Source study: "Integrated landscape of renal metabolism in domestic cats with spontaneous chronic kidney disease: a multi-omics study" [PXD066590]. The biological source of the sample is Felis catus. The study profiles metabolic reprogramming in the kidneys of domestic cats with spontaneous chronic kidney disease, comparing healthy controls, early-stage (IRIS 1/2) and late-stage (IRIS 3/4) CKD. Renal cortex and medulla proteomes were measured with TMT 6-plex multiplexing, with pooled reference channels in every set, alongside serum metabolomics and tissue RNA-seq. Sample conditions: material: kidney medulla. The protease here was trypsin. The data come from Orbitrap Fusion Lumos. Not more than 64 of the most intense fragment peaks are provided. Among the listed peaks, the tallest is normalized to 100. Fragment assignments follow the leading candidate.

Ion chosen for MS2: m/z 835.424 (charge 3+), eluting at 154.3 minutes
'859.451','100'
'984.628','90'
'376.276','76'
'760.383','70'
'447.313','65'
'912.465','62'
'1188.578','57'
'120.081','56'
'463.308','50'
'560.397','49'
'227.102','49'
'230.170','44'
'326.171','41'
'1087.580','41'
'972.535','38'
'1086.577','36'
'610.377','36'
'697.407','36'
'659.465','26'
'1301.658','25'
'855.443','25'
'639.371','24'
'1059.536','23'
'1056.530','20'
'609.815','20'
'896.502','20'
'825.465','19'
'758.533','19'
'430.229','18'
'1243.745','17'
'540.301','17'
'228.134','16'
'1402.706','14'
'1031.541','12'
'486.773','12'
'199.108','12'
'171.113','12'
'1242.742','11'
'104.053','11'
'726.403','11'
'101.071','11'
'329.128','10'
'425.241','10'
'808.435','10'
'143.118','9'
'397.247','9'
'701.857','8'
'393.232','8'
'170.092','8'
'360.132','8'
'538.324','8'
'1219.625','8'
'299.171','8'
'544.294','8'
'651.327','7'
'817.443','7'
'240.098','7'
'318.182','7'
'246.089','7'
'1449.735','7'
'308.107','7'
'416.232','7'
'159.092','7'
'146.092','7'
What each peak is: 376.276 -> y1, 463.308 -> y2, 610.377 -> y3, 697.407 -> y4, 825.465 -> y5, 896.502 -> y6, 1056.530 -> y7, 393.232 -> b1, 540.301 -> b2, 639.371 -> b3, 726.403 -> b4, 855.443 -> b5, 912.465 -> b6, 1059.536 -> b7, 1188.578 -> b8, 1301.658 -> b9, 808.435 -> y5-NH3, 1031.541 -> a7, 360.132 -> C[Carbamidomethyl]AQ internal, 101.071 -> imm(Q), 120.081 -> imm(F), 230.170 -> cleaved tag
Candidate: [TMT6plex]-YFVSEGFELFC[Carbamidomethyl]AQSFSK[TMT6plex] (99%)
Elemental formula: C112[13C]8H172N22[15N]2O32S
Intensity explained: 41%
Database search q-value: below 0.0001
Protein: Aspartate aminotransferase (GOT1, A0ABI7YEG4)
Residues: 243-259
Residues the ladder does not order: none